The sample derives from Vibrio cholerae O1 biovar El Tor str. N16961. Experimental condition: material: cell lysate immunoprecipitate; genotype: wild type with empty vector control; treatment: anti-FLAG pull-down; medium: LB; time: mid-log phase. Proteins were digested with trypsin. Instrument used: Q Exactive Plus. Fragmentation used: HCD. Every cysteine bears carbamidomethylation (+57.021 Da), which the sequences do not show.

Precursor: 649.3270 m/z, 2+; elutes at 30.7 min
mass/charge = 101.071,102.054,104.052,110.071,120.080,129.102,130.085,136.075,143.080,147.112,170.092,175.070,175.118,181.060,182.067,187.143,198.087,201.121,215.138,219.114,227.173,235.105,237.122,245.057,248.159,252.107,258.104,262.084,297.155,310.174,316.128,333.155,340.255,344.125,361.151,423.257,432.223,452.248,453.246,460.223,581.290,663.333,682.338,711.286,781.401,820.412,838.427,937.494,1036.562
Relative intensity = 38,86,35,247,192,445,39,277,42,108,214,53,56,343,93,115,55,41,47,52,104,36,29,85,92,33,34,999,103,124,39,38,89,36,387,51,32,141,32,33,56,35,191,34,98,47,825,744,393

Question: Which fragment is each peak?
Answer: 262.084 b2, 838.427 y8, 937.494 y9, 129.102 y1-H2O, 1036.562 y10, 361.151 b3, 120.080 immonium F, 682.338 y6, 452.248 y4, 147.112 y1, 297.155 b3-CH4SO, 781.401 y7, 248.159 y2, 102.054 immonium E, 245.057 b2-NH3, 581.290 y5, 198.087 b2-CH4SO, 820.412 y8-H2O, 201.121 VT internal, 130.085 y1-NH3, 333.155 a3, 344.125 b3-NH3, 104.052 immonium M, 460.223 b4, 432.223 a4, 453.246 b5-CH4SO

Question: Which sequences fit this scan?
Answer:
* NM[+15.9949]VVGVTEGFTK, probability 0.99